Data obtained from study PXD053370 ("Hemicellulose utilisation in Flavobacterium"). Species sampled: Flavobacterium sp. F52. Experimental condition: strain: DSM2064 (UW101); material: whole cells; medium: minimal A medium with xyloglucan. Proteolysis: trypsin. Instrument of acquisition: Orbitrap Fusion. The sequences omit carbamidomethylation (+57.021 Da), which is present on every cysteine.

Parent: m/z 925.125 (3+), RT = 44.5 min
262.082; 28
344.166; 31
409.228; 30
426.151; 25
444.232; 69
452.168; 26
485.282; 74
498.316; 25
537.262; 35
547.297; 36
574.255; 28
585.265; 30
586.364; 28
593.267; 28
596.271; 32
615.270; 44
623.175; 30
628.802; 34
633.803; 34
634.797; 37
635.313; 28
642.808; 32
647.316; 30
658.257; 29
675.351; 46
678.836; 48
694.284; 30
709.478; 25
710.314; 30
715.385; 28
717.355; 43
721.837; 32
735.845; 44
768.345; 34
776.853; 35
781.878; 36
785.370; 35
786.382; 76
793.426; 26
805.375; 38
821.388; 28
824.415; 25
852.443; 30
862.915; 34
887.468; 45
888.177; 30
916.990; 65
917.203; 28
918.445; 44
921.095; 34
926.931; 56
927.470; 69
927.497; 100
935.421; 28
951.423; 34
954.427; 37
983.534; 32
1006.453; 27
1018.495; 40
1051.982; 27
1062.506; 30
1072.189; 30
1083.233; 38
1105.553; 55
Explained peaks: y4 (485.282), y8 (887.468), y8^2+ (444.232), y9 +M (1018.495), y10 +S (1105.553), b10^2+ (593.267), b11^2+ +V (642.808), b13^2+ +AD (735.845), b14^2+ +V (785.370), y15-NH3^2+ (786.382), b11-H2O^2+ (633.803), b14-NH3^2+ (776.853), b17-NH3^2+ (935.421)
Best candidate: NNRIEVTEDNVADVVSMMTGIPVNR [fairly high]
Modified residues: none; Matched intensity: 25%; Backbone bonds with an ion: 8 of 24; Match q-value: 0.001